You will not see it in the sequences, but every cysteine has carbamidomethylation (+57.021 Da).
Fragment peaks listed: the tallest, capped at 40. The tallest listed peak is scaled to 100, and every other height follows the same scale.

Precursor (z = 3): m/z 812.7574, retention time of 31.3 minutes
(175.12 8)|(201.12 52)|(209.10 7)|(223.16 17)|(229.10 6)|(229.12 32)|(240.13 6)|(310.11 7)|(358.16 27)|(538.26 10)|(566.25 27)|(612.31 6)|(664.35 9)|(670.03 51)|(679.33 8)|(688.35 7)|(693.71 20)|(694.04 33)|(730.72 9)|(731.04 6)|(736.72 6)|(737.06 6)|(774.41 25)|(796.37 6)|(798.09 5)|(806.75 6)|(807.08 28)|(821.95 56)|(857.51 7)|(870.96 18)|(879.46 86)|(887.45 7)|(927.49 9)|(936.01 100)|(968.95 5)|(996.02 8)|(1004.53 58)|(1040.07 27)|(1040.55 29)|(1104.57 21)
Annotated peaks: y1 +R (175.12), y7 (857.51), y14++ (821.95), y15++ +D (879.46), y16++ +I (936.01), y17++ +H (1004.53), y18+++ +A (693.71), y19++ +E (1104.57), y19+++ (736.72), y20+++ +L (774.41), b2 +DL (229.12), b3 +E (358.16), b5 +AH (566.25), b6 +I (679.33), y15-NH3++ (870.96), y16-NH3++ (927.49), y17-NH3++ (996.02), a2 (201.12), a5 (538.26), precursor-H2O+++ (806.75), precursor-NH3+++ (807.08), internal AH (209.10), y18+++ isotope (694.04)
Best candidate: DLEAHIDSANKNRDEAIKQLR
ID confidence: high
Alternatives: -
Modifications: none; Source protein: Myosin-9 (MYH9, P35579); Protein positions: 1621-1641; Organism: Homo sapiens; Stretches of unproven order: S8-D14, E15-L20

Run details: The sample originates from Homo sapiens. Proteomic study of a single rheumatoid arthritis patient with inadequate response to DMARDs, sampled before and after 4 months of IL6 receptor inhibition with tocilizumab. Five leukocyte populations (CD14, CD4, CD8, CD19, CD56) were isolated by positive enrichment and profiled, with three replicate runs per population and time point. Sample conditions: clinical group: rheumatoid arthritis; material: CD14+ monocytes; method: LC-MS/MS Q Exactive. Enzymatic digestion was performed using trypsin. Fragmentation | HCD.